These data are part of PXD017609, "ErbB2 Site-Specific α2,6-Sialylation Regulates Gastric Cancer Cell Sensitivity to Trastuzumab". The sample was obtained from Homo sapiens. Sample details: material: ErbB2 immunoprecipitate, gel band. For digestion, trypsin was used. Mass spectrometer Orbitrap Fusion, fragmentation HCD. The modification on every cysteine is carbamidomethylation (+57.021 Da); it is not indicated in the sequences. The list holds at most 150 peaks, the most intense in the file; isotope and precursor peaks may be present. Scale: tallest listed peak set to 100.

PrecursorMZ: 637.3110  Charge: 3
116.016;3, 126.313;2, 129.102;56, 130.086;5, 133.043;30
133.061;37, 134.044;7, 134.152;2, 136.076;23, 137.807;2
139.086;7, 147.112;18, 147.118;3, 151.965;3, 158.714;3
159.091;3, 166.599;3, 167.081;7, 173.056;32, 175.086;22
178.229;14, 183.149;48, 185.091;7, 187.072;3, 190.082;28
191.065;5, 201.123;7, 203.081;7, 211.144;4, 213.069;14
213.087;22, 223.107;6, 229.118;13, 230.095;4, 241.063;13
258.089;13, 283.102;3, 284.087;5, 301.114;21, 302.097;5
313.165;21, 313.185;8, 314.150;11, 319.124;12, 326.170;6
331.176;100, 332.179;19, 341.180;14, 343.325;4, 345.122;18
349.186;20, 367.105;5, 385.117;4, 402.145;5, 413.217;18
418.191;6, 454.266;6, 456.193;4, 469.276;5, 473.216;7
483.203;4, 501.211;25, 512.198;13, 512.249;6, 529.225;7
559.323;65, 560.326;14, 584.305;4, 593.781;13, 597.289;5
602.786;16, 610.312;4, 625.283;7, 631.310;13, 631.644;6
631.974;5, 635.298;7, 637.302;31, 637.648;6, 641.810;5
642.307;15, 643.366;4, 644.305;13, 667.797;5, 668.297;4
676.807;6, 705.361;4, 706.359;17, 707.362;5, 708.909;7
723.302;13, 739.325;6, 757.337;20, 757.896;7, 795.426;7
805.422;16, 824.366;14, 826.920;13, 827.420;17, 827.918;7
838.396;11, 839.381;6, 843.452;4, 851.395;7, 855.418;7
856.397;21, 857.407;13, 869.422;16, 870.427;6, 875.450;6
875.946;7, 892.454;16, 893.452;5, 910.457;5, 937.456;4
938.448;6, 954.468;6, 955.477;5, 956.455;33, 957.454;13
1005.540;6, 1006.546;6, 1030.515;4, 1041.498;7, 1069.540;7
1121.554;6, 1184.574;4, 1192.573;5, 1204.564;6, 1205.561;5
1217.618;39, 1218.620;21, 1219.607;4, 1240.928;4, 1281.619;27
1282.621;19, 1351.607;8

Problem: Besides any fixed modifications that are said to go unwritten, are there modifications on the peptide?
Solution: Yes. Mods: oxidation on M12 and oxidation on W15.

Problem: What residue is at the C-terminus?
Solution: Lysine, i.e. K.

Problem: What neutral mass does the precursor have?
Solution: First m/z − 1.00728, then × 3: 1908.911 Da.

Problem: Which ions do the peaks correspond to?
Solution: 147.11 is y_1 +K; 349.19 is y_2 +W[Oxidation]; 559.32 is y_4 +PI; 706.36 is y_5 +M[Oxidation]; 869.42 is y_6 +Y; 956.46 is y_7 +S; 1069.54 is y_8 +L; 1184.57 is y_9 +D; 1281.62 is y_10 +P; 705.36 is y_11++ +K; 826.92 is y_14++ +SGV; 875.45 is y_15++ +P; 258.09 is b_2 +CP; 345.12 is b_3 +S; 402.15 is b_4 +G; 501.21 is b_5 +V; 954.47 is b_9; 1041.50 is b_10 +S; 1204.56 is b_11 +Y; 602.79 is b_11++; 1351.61 is b_12 +M[Oxidation]; 129.10 is y_1-H2O; 130.09 is y_1-NH3; 331.18 is y_2-H2O; 805.42 is y_6-CH4SO; 892.45 is y_7-CH4SO; 938.45 is y_7-H2O; 1005.54 is y_8-CH4SO; 1217.62 is y_10-CH4SO; 843.45 is y_15-CH4SO++; 483.20 is b_5-H2O; 824.37 is b_8-NH3; 512.25 is b_10-H2O++; 593.78 is b_11-H2O++; 667.80 is b_12-NH3++; 133.04 is a_1; 230.10 is a_2; 473.22 is a_5; 631.31 is p-H2O+++; 326.17 is internal PDL; 341.18 is internal KPD; 413.22 is internal PIW[Oxidation]; 454.27 is internal KPDL; 469.28 is internal PSGVK; 723.30 is internal PDLSYM[Oxidation]; 136.08 is immonium Y; 159.09 is immonium W; 332.18 is y_2-H2O iso1; 560.33 is y_4 iso1; 631.64 is p-H2O+++ iso1; 631.97 is p-H2O+++ iso2; 668.30 is b_12-NH3++ iso1; 707.36 is y_5 iso1; 827.42 is y_14++ iso1; 827.92 is y_14++ iso2; 870.43 is y_6 iso1; 875.95 is y_15++ iso1; 893.45 is y_7-CH4SO iso1; 955.48 is b_9 iso1; 957.45 is y_7 iso1; 1006.55 is y_8-CH4SO iso1; 1205.56 is b_11 iso1; 1218.62 is y_10-CH4SO iso1; 1282.62 is y_10 iso1

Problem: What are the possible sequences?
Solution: CPSGVKPDLSYM[Oxidation]PIW[Oxidation]K
Certainty: highly likely

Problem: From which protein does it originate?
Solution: Receptor tyrosine-protein kinase erbB-2 (ERBB2, P04626), residues 600 to 615.

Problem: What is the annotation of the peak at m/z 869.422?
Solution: The peak at m/z 869.422 is y_6: the last 6 residues (YMPIWK), charge 1+.

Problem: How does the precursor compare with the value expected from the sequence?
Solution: Theory gives m/z 637.3111; the error is then -0.1 ppm.